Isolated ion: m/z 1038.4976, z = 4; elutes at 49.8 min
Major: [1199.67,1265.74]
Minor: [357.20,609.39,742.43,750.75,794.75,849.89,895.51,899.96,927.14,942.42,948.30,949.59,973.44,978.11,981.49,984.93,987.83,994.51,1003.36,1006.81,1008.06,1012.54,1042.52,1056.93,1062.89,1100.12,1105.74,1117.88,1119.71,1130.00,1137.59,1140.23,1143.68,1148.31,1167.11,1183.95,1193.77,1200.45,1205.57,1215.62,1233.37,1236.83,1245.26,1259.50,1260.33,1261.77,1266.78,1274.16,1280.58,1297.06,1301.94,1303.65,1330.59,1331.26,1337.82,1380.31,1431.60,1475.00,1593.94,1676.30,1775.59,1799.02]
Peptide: ENIPTPALEPQTTVIHNPDGNKESTESSN[+0.9840]TTIEDEDVK
Estimated confidence: 40%
Competing matches: ENIPTPALEPQTTVIHNPDGN[+0.9840]KESTESSNTTIEDEDVK [30%]; anything else [30%]
Observed mass: 4149.961 Da
Fragment ions for the leading candidate:
ion	m/z
y19++	1042.52
y31+++	1143.68
b22++	1183.95
y33+++	1199.67
y35-H2O+++	1259.50
y35+++	1265.74
y23++	1274.16
y24++	1330.59

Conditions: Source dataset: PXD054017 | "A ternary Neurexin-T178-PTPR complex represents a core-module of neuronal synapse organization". Species listed for the study: Mus musculus and Rattus norvegicus. Sample details: material: brain membrane fraction; treatment: control IgG affinity purification; method: Orbitrap Elite, CID top10. Digestion of the proteins employed trypsin. Fragment ions were generated by CID. Fragment m/z values are accurate only to about 0.5.